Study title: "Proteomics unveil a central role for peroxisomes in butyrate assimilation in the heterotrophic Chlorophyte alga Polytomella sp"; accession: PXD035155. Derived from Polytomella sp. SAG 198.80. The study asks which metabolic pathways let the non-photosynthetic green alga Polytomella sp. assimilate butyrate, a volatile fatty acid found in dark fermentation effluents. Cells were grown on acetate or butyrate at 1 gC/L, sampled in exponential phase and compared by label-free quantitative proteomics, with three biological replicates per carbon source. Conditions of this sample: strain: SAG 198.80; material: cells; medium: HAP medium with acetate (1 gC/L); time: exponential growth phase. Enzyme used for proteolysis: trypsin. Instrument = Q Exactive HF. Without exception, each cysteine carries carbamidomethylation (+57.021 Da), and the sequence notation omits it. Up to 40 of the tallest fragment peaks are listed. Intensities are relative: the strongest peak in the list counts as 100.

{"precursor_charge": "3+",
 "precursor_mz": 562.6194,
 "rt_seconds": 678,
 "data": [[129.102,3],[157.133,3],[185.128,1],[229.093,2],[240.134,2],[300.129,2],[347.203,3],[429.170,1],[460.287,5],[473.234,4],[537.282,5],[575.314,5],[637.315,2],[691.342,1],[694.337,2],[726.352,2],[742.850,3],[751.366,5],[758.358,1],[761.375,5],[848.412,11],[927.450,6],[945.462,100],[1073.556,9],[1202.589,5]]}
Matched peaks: 347.203 -> y3, 460.287 -> y4, 575.314 -> y5, 761.375 -> y7, 848.412 -> y8, 945.462 -> y9, 473.234 -> y9^2+, 1073.556 -> y10, 537.282 -> y10^2+, 1202.589 -> y11, 637.315 -> y12^2+, 694.337 -> y13^2+, 751.366 -> y14^2+, 185.128 -> b2, 927.450 -> y9-18, 742.850 -> y14-17^2+, 157.133 -> a2, 229.093 -> internal-NN, 300.129 -> internal-NNA, 429.170 -> internal-NNAE
Sequences that fit:
* ALNNAEKPSGEDITAR - 99%
Calculated monoisotopic mass: 1684.8380 Da
Precursor error: -1.0 ppm
Explained intensity: 95%
Bonds covered: 11 of 15
Source protein: VHS domain-containing protein (PPAR00522_LOCUS4431, A0A7S0YBW1)
Location: 309-324
Precursor neutral mass: 1684.836 Da